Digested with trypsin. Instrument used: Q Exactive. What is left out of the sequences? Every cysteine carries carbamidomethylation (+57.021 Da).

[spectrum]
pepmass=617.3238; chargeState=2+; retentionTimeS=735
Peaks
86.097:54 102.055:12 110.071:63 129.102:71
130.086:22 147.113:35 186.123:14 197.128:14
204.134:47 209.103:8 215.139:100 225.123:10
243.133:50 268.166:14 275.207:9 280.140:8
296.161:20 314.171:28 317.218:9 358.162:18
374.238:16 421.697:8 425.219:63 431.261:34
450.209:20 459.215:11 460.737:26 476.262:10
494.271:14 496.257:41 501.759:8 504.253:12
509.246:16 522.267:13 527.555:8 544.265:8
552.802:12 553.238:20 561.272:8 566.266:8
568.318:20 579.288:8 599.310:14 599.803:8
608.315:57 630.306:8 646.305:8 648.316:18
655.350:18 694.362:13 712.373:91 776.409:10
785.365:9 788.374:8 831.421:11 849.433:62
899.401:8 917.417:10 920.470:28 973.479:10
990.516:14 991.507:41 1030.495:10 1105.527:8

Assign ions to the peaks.
147.113: y1 +K, 204.134: y2 +G, 317.218: y3 +L, 374.238: y4 +G, 431.261: y5 +G, 568.318: y6 +H, 655.350: y7 +S, 712.373: y8 +G, 849.433: y9 +H, 425.219: y9++, 920.470: y10 +A, 460.737: y10++, 991.507: y11 +A, 496.257: y11++, 552.802: y12++ +L, 243.133: b2 +EL, 314.171: b3 +A, 522.267: b5 +AH, 579.288: b6 +G, 917.417: b10, 459.215: b10++, 544.265: b12++ +LG, 129.102: y1-H2O, 130.086: y1-NH3, 186.123: y2-H2O, 694.362: y8-H2O, 831.421: y9-H2O, 225.123: b2-H2O, 296.161: b3-H2O, 504.253: b5-H2O, 561.272: b6-H2O, 648.316: b7-H2O, 785.365: b8-H2O, 421.697: b9-H2O++, 450.209: b10-H2O++, 102.055: a1, 215.139: a2, 494.271: a5, 608.315: prec-H2O++, 209.103: AH internal, 280.140: AAH internal, 86.097: Imm-L/I, 110.071: Imm-H

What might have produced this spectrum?
ELAAHGSHGGLGK
Confidence: strong

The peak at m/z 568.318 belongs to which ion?
The ion at m/z 568.318 is y6, corresponding to the last 6 residues (HGGLGK), charge 1+.

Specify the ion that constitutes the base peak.
The identity of the m/z 215.139 peak is a2: the first 2 residues (EL), charge 1+, minus CO.